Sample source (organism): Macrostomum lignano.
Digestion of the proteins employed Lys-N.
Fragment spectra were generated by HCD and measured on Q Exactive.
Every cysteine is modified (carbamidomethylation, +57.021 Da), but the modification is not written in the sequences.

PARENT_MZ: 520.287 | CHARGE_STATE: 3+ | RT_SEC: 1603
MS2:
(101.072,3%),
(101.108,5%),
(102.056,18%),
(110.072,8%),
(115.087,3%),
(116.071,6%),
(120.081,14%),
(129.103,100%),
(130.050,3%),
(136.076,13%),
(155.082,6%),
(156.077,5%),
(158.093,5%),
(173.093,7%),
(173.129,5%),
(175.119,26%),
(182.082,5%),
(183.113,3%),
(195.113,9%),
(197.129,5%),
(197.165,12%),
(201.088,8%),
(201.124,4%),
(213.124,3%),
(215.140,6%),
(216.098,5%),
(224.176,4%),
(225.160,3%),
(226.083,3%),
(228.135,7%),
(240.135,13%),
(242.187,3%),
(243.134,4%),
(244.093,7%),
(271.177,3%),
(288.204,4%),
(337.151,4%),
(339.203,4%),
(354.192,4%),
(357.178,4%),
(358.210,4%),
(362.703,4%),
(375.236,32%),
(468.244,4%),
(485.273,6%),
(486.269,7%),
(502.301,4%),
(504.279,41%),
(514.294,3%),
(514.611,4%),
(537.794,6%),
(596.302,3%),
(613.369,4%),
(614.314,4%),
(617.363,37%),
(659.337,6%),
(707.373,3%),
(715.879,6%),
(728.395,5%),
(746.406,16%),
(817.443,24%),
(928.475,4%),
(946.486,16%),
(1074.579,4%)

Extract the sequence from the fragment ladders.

Precursor (3+) at m/z 520.287: neutral mass 1557.839 Da.

For the y series, read from the C-terminus and start from water plus a proton (19.018):
y1 175.119: +156.101 = R
y2 288.204: +113.085 = L/I
y3 375.236: +87.032 = S
y4 504.279: +129.043 = E
y5 617.363: +113.084 = L/I
y6 746.406: +129.043 = E
y7 817.443: +71.037 = A
y8 946.486: +129.043 = E
y9 1074.579: +128.093 = K
Mass difference, last y ion to MH+: 484.27 = a stretch that the mass alone does not identify

From the N-terminus, the b series, with one proton (1.007) as its origin:
b2 242.187: +241.180 = possibly K + L/I
b4 485.273: +243.086 = possibly D + Q, or E + N, or G + W
b5 613.369: +128.096 = K

Sequence with mass gaps: [241.180 Da][243.086 Da]KEAELESLR. Any L could be I.

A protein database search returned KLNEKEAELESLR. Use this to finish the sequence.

KL accounts for the 241.180 gap (calc. 241.179).
NE accounts for the 243.086 gap (calc. 243.086).
Its calculated mass is 1557.836 Da, and the precursor gives 1557.839.

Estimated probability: 99%
Fragment matches: a1 = 101.108; imm(E) = 102.056; y1-NH3 = 158.093; EA-CO internal = 173.093; SL-CO internal = 173.129; y1 = 175.119; SL-H2O internal = 183.113; EA internal = 201.088; SL internal = 201.124; EL-CO internal = 215.140; NE-CO internal = 216.098; b2-H2O = 224.176; b2-NH3 = 225.160; NE-H2O internal = 226.083; LN internal = 228.135; b2 = 242.187; EL internal = 243.134; NE internal = 244.093; y2-NH3 = 271.177; y2 = 288.204; b3-NH3 = 339.203; LNE internal = 357.178; y3-NH3 = 358.210; b6-H2O++ = 362.703; y3 = 375.236; b4-NH3 = 468.244; b4 = 485.273; y4-H2O = 486.269; y4 = 504.279; prec-NH3+++ = 514.611; y9++ = 537.794; b5 = 613.369; y5 = 617.363; y11++ = 659.337; y12-NH3++ = 707.373; y12++ = 715.879; y6-H2O = 728.395; y6 = 746.406; y7 = 817.443; y8-H2O = 928.475; y8 = 946.486; y9 = 1074.579